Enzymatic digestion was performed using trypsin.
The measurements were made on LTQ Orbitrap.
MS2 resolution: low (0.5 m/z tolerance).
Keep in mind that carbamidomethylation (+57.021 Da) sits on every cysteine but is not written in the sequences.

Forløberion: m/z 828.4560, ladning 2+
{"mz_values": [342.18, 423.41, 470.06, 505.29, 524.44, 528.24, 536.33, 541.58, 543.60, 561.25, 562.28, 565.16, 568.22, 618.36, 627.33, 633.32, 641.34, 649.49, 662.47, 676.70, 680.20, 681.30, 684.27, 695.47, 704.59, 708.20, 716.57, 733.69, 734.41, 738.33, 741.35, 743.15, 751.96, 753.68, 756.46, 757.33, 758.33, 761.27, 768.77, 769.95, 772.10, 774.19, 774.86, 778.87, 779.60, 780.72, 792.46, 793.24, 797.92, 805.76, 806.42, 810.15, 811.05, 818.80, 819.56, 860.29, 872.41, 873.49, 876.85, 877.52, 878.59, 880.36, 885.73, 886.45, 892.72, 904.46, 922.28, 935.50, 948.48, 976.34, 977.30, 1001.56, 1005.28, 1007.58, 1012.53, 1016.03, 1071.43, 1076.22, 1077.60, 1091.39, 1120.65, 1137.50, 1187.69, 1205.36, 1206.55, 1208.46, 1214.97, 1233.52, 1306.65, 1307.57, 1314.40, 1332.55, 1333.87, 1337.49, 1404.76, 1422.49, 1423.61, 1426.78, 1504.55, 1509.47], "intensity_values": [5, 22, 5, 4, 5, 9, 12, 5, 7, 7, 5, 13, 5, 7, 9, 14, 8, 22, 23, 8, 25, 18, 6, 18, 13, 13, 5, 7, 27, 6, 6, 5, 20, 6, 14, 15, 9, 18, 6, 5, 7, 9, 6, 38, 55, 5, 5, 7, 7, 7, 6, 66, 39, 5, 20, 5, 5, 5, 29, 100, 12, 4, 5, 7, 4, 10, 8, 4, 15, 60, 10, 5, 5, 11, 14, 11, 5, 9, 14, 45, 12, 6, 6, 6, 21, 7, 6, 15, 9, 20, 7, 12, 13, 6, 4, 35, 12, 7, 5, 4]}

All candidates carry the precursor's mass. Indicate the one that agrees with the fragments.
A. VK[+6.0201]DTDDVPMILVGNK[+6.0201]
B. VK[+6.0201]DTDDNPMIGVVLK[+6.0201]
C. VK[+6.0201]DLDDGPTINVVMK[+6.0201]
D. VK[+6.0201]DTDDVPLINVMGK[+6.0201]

The answer is A. Match counts for b and y ions: 21 for A, 11 for B, 6 for C and 13 for D.

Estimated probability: 0.99
Labelled peaks: 423.41 y4, 536.33 y5, 649.49 y6, 877.52 y8, 976.34 y9, 1091.39 y10, 1206.55 y11, 1307.57 y12, 1422.49 y13, 778.87 y14++, 565.16 b5, 680.20 b6, 1007.58 b9, 1120.65 b10, 1233.52 b11, 1332.55 b12, 695.47 b13++, 1404.76 y13-H2O, 761.27 b7-H2O, 819.56 precursor-H2O++, 878.59 y8 M+1, 977.30 y9 M+1, 1423.61 y13 M+1